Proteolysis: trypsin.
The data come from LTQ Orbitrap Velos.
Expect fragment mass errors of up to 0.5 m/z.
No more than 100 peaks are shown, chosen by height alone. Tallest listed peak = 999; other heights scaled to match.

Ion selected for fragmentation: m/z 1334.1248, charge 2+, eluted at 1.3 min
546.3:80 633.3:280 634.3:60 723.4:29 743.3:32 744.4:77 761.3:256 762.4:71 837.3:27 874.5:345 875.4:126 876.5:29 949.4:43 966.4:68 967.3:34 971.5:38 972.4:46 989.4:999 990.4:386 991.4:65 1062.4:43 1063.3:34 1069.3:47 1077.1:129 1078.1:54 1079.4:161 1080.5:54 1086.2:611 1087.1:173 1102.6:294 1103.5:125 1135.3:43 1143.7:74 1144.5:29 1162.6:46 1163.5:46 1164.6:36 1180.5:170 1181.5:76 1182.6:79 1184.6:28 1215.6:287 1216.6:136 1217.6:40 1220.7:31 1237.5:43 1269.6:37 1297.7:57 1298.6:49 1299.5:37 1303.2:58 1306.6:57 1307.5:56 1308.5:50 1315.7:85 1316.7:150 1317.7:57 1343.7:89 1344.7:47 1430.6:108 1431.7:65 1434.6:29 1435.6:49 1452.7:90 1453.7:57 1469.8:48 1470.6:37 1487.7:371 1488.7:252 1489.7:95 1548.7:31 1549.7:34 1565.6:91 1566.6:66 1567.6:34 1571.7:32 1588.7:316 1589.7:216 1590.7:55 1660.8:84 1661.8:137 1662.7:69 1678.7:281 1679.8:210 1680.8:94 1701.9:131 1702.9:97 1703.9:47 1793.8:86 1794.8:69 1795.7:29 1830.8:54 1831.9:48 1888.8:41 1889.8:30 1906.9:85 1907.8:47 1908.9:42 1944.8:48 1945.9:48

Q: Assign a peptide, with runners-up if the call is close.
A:
* AFYDPENELTGSQLIDLQSGNEAR (0.99)

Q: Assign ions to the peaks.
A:
546.3,y5
633.3,y6
761.3,y7
874.5,y8
989.4,y9
1102.6,y10
1215.6,y11
1343.7,y12
1430.6,y13
1487.7,y14
1588.7,y15
1701.9,y16
1830.8,y17
1086.2,y20++
723.4,b6
837.3,b7
966.4,b8
1079.4,b9
1180.5,b10
1237.5,b11
1452.7,b13
1565.6,b14
1678.7,b15
1793.8,b16
1906.9,b17
743.3,y7-H2O
971.5,y9-H2O
972.4,y9-NH3
1469.8,y14-H2O
1571.7,y15-NH3
1077.1,y20-H2O++
949.4,b8-NH3
1062.4,b9-NH3
1163.5,b10-NH3
1306.6,b12-H2O
1434.6,b13-H2O
1435.6,b13-NH3
1548.7,b14-NH3
1660.8,b15-H2O
1661.8,b15-NH3
1888.8,b17-H2O
634.3,y6 13C
762.4,y7 13C
875.4,y8 13C
967.3,b8 13C
990.4,y9 13C
1063.3,b9-NH3 13C
1080.5,b9 13C
1103.5,y10 13C
1164.6,b10-NH3 13C
1181.5,b10 13C
1216.6,y11 13C
1344.7,y12 13C
1431.7,y13 13C
1453.7,b13 13C
1488.7,y14 13C
1549.7,b14-NH3 13C
1566.6,b14 13C
1589.7,y15 13C
1662.7,b15-NH3 13C
1679.8,b15 13C
1702.9,y16 13C
1794.8,b16 13C
1831.9,y17 13C
1907.8,b17 13C